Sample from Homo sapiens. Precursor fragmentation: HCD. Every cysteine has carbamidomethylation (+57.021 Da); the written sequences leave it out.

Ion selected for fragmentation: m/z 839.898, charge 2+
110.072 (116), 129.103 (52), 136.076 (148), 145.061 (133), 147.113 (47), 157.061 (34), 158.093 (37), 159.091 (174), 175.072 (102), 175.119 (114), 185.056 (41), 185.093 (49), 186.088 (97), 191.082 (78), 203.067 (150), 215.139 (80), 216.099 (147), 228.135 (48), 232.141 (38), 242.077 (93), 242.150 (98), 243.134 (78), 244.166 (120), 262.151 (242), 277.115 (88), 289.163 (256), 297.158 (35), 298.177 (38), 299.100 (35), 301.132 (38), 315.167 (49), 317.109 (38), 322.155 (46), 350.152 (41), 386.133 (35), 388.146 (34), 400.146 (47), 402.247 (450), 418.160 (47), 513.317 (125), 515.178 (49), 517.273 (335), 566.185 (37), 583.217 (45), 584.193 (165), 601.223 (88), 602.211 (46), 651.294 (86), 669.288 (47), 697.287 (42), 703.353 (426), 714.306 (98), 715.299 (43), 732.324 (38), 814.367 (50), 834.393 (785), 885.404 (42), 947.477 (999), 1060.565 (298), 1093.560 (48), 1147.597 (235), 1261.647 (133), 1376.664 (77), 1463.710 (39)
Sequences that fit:
  SGASDNSIIMWDIGGR 99%
PTMs: none; Molecular formula: C70H111N21O25S; Share of listed intensity explained: 71%; Bond coverage: 14 of 15; From protein: WD repeat and FYVE domain-containing protein 1 (WDFY1, Q8IWB7); Location: 216-231; Species: Homo sapiens; Order taken from the database: S1-G2
Peak annotations: y1 175.12 | y2 232.14 | y3 289.16 | y4 402.25 | y5 517.27 | y6 703.35 | y7 834.39 | y8 947.48 | y9 1060.57 | y10 1147.60 | y11 1261.65 | y12 1376.66 | y13 1463.71 | b2 145.06 | b3 216.10 | b5 418.16 | b8 732.32 | y1-NH3 158.09 | b5-H2O 400.15 | b6-NH3 515.18 | b7-H2O 601.22 | b7-NH3 602.21 | b8-H2O 714.31 | b8-NH3 715.30 | int. SD-CO 175.07 | int. SD-H2O 185.06 | int. SD 203.07 | int. IGG 228.14 | int. NSI-H2O 297.16 | int. SDN-H2O 299.10 | int. NSI 315.17 | int. SDN 317.11 | int. ASDN 388.15 | immonium W 159.09